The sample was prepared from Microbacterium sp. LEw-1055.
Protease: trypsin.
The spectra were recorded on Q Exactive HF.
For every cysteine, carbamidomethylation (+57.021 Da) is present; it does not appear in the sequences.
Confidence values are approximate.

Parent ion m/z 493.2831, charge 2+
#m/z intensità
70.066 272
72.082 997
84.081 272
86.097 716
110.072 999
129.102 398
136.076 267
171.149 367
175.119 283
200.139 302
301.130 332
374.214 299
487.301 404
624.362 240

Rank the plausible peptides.
VVYHLAAGR [very high, 99%]

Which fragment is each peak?
110.072 imm H; 72.082 imm V; 86.097 imm L/I; 487.301 y5; 171.149 a2; 301.130 internal YH; 374.214 y4; 175.119 y1; 136.076 imm Y; 624.362 y6

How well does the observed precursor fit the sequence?
Theoretical m/z 493.2825; mass error +1.2 ppm.

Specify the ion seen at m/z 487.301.
Ion y5 is the peak at m/z 487.301: the last 5 residues (LAAGR), charge 1+.

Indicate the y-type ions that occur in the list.
y1, y4, y5 and y6.

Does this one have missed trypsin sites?
No.